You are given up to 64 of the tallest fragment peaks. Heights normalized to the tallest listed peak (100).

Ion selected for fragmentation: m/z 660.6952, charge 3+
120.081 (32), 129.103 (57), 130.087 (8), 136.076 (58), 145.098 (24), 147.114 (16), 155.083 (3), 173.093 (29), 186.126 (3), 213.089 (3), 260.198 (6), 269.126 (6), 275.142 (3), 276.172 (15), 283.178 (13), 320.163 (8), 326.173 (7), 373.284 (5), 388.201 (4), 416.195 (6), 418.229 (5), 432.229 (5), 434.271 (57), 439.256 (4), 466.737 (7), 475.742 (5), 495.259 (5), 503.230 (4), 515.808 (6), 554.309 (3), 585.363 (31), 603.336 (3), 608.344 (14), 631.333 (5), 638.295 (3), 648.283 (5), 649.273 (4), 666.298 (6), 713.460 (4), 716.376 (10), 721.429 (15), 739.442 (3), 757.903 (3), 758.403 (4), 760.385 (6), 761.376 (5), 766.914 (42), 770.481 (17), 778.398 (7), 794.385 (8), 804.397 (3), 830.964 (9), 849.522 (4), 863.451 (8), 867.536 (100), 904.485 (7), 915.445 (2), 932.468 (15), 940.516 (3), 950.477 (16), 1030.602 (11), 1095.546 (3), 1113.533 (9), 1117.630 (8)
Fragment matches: 147.114 -> y1+, 260.198 -> y2+, 373.284 -> y3+, 585.363 -> y5+, 713.460 -> y6+, 770.481 -> y7+, 867.536 -> y8+, 434.271 -> y8++, 1030.602 -> y9+, 515.808 -> y9++, 1117.630 -> y10+, 766.914 -> y14++, 830.964 -> y15++, 554.309 -> y15+++, 603.336 -> y16+++, 173.093 -> b2+, 320.163 -> b3+, 716.376 -> b7+, 863.451 -> b8+, 432.229 -> b8++, 950.477 -> b9+, 475.742 -> b9++, 1113.533 -> b10+, 804.397 -> b15++, 129.103 -> y1-H2O+, 130.087 -> y1-NH3+, 849.522 -> y8-H2O+, 757.903 -> y14-H2O++, 758.403 -> y14-NH3++, 155.083 -> b2-H2O+, 932.468 -> b9-H2O+, 466.737 -> b9-H2O++, 145.098 -> a2+, 186.126 -> internal GK, 213.089 -> internal PD, 269.126 -> internal PGN, 276.172 -> internal FK, 283.178 -> internal KPG, 326.173 -> internal PDI, 416.195 -> internal PGNF, 439.256 -> internal PDIL, 495.259 -> internal PGKPD, 503.230 -> internal PGNFS, 608.344 -> internal PGKPDI, 120.081 -> immonium F, 136.076 -> immonium Y
Candidate: TAFKPGNFSYPGKPDILK, probability 0.99
Mods: none; Calculated monoisotopic mass: 1979.0516 Da; Precursor error: +6.1 ppm; Bond coverage: 13 of 17; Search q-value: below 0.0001

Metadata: Experimental condition: material: cells; genotype: wild type; treatment: electron donor: ethanol; dose: 20 mM; medium: sulfate basal medium with cobalt and vitamin B12; time: mid-exponential phase. Proteins were proteolysed with trypsin. Fragment spectra were generated by HCD and measured on Orbitrap Exploris 480.